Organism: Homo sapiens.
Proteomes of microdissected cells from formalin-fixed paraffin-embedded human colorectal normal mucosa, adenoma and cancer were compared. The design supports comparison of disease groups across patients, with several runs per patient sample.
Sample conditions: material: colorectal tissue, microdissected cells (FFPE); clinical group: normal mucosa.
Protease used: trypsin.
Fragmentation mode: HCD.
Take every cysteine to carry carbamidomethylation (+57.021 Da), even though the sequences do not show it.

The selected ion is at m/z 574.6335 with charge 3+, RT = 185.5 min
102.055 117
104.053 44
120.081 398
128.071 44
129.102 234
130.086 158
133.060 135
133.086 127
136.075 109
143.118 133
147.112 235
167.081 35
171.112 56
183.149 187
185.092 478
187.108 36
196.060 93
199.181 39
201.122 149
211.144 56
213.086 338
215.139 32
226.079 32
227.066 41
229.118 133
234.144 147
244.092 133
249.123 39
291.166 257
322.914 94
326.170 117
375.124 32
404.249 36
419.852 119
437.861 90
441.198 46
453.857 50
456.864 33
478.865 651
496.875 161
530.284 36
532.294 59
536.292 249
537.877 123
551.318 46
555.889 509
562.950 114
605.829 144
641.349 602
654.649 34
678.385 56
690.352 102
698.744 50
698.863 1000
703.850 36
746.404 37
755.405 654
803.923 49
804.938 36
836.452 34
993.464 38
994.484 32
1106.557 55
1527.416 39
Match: DPLDAFARGEVFIGSK [confident]
PTMs: none | Monoisotopic mass: 1720.8784 Da | Precursor error: +0.1 ppm | Intensity explained: 65% | Species: Homo sapiens | Measured neutral mass: 1720.879 Da
What each peak is: imm. E (102.055) | imm. F (120.081) | y1-H2O (129.102) | y1-NH3 (130.086) | int(IG-CO) (143.118) | y1 (147.112) | int(IG) (171.112) | int(PL-CO) (183.149) | a2 (185.092) | int(LD-CO) (201.122) | int(PL) (211.144) | b2 (213.086) | int(LD) (229.118) | y2 (234.144) | y3 (291.166) | b3 (326.170) | y4 (404.249) | b4 (441.198) | y10^2+ (532.294) | y15^3+ (536.292) | y5 (551.318) | y11^2+ (605.829) | y12^2+ (641.349) | y13-NH3^2+ (690.352) | y13^2+ (698.863) | y14-H2O^2+ (746.404) | y14^2+ (755.405) | y15^2+ (803.923) | y8 (836.452)